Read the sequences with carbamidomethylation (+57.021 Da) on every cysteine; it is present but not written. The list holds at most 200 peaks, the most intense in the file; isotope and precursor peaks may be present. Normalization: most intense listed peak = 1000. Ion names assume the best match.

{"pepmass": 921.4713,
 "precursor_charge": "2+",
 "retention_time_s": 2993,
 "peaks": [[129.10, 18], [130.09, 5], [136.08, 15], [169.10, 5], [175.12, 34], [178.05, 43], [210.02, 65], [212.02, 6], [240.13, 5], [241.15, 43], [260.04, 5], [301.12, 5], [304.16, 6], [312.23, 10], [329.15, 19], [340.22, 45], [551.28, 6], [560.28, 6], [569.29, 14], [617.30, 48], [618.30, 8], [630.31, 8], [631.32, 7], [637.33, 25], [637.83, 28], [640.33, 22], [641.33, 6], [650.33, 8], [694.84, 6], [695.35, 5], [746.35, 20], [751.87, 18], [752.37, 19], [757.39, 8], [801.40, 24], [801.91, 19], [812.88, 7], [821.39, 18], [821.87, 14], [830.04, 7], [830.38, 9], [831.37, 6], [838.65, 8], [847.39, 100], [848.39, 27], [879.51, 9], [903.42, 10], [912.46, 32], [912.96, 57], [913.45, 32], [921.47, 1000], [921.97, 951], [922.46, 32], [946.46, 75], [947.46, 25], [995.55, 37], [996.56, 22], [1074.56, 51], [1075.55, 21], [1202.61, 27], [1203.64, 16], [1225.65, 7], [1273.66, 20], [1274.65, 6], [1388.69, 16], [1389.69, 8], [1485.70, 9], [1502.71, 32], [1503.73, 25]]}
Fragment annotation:
175.12,y1
241.15,b2
301.12,int. NDA
304.16,y2
312.23,a3
329.15,int. VND
340.22,b3
551.28,b5-H2O
560.28,y4
569.29,b5
617.30,y5
618.30,y5 isotope
637.33,y11^2+
637.83,y11^2+ isotope
640.33,b6
641.33,b6 isotope
694.84,y12^2+
695.35,y12^2+ isotope
746.35,y6
751.87,y13^2+
752.37,y13^2+ isotope
801.40,y14^2+
801.91,y14^2+ isotope
847.39,y7
848.39,y7 isotope
912.46,prec-H2O^2+
912.96,prec-NH3^2+
921.47,prec^2+
921.97,prec^2+ isotope
922.46,prec^2+ 2nd isotope
946.46,y8
947.46,y8 isotope
995.55,b9
996.56,b9 isotope
1074.56,y9
1075.55,y9 isotope
1202.61,y10
1225.65,b11
1273.66,y11
1274.65,y11 isotope
1388.69,y12
1389.69,y12 isotope
1485.70,y13-NH3
1502.71,y13
Candidates:
* (fo)-VLVNDAQKVTEGQQER | 85%
* something else | 15%
Modifications: formylation on the N-terminus; Elemental formula: C76H128N24O29; Calculated mass: 1840.9279 Da; Cleavages seen: 13 of 15; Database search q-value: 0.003; From protein: Transcription intermediary factor 1-beta (TRIM28, Q13263); Location: 312-327; Stretches of unproven order: V1-L2

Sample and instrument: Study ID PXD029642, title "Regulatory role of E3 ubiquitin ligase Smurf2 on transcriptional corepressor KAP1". Organism(s): Homo sapiens. Recorded for this sample: strain: HEK293T; material: cells; genotype: FLAG-KAP1 overexpression. Protease used: trypsin. Fragmentation: HCD; instrument: Q Exactive.